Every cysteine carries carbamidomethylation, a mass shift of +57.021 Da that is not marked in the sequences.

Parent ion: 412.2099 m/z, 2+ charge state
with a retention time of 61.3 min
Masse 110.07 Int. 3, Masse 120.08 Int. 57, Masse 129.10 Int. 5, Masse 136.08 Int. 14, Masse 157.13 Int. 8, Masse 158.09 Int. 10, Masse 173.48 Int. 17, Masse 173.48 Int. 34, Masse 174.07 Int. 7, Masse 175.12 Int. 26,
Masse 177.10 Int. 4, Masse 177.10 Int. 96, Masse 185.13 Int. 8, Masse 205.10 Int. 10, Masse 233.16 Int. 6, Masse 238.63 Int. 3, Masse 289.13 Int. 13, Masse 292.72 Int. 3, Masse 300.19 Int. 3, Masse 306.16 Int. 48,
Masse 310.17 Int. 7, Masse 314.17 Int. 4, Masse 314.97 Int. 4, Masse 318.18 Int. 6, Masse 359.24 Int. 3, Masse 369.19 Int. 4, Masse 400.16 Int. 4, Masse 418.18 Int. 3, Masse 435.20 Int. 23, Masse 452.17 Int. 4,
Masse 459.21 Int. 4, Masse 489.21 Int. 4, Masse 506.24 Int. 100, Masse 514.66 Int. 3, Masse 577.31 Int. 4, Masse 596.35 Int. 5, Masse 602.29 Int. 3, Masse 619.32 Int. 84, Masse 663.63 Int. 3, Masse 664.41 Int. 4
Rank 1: GFIAEMR - very high, 99%
Mods: none
Calculated monoisotopic mass: 822.4058 Da
Matched intensity: 78%
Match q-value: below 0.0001
From protein: heme oxygenase (biliverdin-producing) (CHLRE_10g423500v5, A0A2K3D9D4)
Protein's organism: Chlamydomonas reinhardtii
Observed mass: 822.405 Da
Order not shown by the fragments: G1-F2
Peak assignments: 120.08 imm F, 157.13 int IA-CO, 158.09 y1-NH3, 175.12 y1, 177.10 a2, 185.13 int IA, 205.10 b2, 289.13 y2-NH3, 306.16 y2, 310.17 y5^2, 314.17 int IAE, 318.18 b3, 418.18 y3-NH3, 435.20 y3, 489.21 y4-NH3, 506.24 y4, 602.29 y5-NH3, 619.32 y5

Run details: Species of origin: Chlamydomonas reinhardtii. Conditions of this sample: material: soluble secretome of mating gametes; extract: SDS-PAGE gel slice, tryptic digest. The proteins underwent trypsin digestion. The instrument was Orbitrap Fusion, and the fragmentation method was HCD.